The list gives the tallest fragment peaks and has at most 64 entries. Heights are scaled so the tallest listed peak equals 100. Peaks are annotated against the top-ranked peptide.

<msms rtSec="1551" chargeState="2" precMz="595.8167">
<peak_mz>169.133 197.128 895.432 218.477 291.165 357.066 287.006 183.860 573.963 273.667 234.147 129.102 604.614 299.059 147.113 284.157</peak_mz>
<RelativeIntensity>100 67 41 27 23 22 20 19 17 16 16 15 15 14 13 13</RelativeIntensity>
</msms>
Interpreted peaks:
| m/z | ion |
|---|---|
| 129.10 | y1-H2O |
| 147.11 | y1 |
| 169.13 | a2 |
| 197.13 | b2 |
| 291.17 | y3 |
| 895.43 | y9 |
Sequence: VPVSESTTVSGK (85%)
Monoisotopic mass: 1189.6190 Da
Mass error: -0.2 ppm
Matched intensity: 59%
Cleavages seen: 4 of 11
From protein: F-actin-capping protein subunit alpha (cap1, Q4WMF7)
Residues: 171-182
Protein's organism: Aspergillus fumigatus
Neutral mass: 1189.619 Da
Residues the ladder does not order: V1-P2, S4-V9, S10-G11

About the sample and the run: Species: Aspergillus fumigatus CEA10. Sample conditions: strain: CEA10; extract: SDS buffer extract. The peptides come from proteins digested with trypsin. Data were collected on Q Exactive HF.